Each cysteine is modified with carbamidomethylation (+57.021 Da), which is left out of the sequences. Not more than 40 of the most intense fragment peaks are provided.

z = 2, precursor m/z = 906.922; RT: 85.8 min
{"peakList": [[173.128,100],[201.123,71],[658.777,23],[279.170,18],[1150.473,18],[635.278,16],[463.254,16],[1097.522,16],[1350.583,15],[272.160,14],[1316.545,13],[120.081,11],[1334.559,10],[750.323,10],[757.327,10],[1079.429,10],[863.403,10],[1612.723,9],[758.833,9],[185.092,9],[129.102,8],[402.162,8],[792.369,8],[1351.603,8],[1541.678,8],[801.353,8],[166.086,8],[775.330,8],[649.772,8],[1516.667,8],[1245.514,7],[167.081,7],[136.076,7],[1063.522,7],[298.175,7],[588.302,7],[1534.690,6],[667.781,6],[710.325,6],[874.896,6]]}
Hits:
* SIAGGTDNPHIGDDPSIF: probable, 90%
Modified residues: none; Monoisotopic mass: 1811.8326 Da; Share of listed intensity explained: 68%; Bonds covered: 8 of 17; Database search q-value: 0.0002; Organism: Homo sapiens; Precursor neutral mass: 1811.829 Da; Order taken from the database: S1-I2, G4-N8, P9-H10, G12-D14, P15-S16
Ions assigned: [(120.081, "imm(F)"), (166.086, "y1"), (167.081, "PS-H2O internal"), (173.128, "a2"), (185.092, "PS internal"), (201.123, "b2"), (272.160, "b3"), (279.170, "y2"), (298.175, "PSI internal"), (463.254, "y4"), (635.278, "PHIGDD internal"), (750.323, "y7"), (758.833, "b16-H2O^2"), (863.403, "y8"), (1063.522, "b11"), (1097.522, "y10"), (1350.583, "b14"), (1516.667, "b16-H2O"), (1534.690, "b16"), (1541.678, "y15"), (1612.723, "y16")]

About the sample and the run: The biological source of the sample is Homo sapiens. Conditions of this sample: material: prefrontal cortex, sarkosyl-insoluble filament extract; clinical group: FTLD-TDP type C; extract: sarkosyl-insoluble, chymotrypsin digest; fraction: 2. For digestion, chymotrypsin was used. The spectra come from Q Exactive Plus, and fragmentation was by HCD.